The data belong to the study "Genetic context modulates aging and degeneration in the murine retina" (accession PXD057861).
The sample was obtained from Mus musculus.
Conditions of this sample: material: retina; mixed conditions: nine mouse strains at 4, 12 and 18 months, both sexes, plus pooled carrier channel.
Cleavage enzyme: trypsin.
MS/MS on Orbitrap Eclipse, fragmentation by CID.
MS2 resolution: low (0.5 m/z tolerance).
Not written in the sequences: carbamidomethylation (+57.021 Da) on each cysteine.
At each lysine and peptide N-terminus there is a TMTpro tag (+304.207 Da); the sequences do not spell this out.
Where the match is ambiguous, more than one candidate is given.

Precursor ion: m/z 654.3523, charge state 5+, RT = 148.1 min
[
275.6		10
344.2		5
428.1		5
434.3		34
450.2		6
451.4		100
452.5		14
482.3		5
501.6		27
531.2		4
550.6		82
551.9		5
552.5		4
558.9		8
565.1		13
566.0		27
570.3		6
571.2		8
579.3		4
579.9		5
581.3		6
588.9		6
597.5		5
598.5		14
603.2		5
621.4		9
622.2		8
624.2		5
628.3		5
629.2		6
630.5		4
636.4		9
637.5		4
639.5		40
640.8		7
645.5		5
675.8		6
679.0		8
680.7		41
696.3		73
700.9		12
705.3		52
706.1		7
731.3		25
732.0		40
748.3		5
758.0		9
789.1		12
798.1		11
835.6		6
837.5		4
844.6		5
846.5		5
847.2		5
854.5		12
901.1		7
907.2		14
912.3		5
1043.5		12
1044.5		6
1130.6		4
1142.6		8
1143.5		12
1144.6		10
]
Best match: EPPPEFEFIADPPSISAFDLDVVK
Assignment confidence: probable, 90%
Other possibilities: none
PTMs: only the fixed ones | Elemental formula: C141[13C]14H233N27[15N]4O45 | Calculated monoisotopic mass: 3266.7248 Da | Mass error: +0.1 ppm | Share of listed intensity explained: 41% | Cleavages seen: 11 of 23 | Precursor neutral mass: 3266.725 Da | Residues whose order the peaks leave open: P4-E5, I9-D11, P13-V22
Fragment ions:
[
275.6		10 unassigned
344.2		5 unassigned
428.1		5 unassigned
434.3		34 b1+
450.2		6 unassigned
451.4		100 y1+
452.5		14 y1+ iso1
482.3		5 unassigned
501.6		27 b6++
531.2		4 b2+
550.6		82 y2+
551.9		5 unassigned
552.5		4 unassigned
558.9		8 unassigned
565.1		13 unassigned
566.0		27 b7++
570.3		6 unassigned
571.2		8 unassigned
579.3		4 unassigned
579.9		5 unassigned
581.3		6 unassigned
588.9		6 unassigned
597.5		5 unassigned
598.5		14 unassigned
603.2		5 unassigned
621.4		9 unassigned
622.2		8 unassigned
624.2		5 unassigned
628.3		5 b3+
629.2		6 unassigned
630.5		4 unassigned
636.4		9 unassigned
637.5		4 unassigned
639.5		40 b8++
640.8		7 unassigned
645.5		5 unassigned
675.8		6 unassigned
679.0		8 unassigned
680.7		41 unassigned
696.3		73 unassigned
700.9		12 unassigned
705.3		52 unassigned
706.1		7 unassigned
731.3		25 unassigned
732.0		40 unassigned
748.3		5 unassigned
758.0		9 unassigned
789.1		12 y12-H2O++ or b11++
798.1		11 y12++
835.6		6 unassigned
837.5		4 unassigned
844.6		5 unassigned
846.5		5 y13++
847.2		5 unassigned
854.5		12 b5+
901.1		7 unassigned
907.2		14 unassigned
912.3		5 unassigned
1043.5		12 unassigned
1044.5		6 unassigned
1130.6		4 b7+
1142.6		8 unassigned
1143.5		12 unassigned
1144.6		10 unassigned
]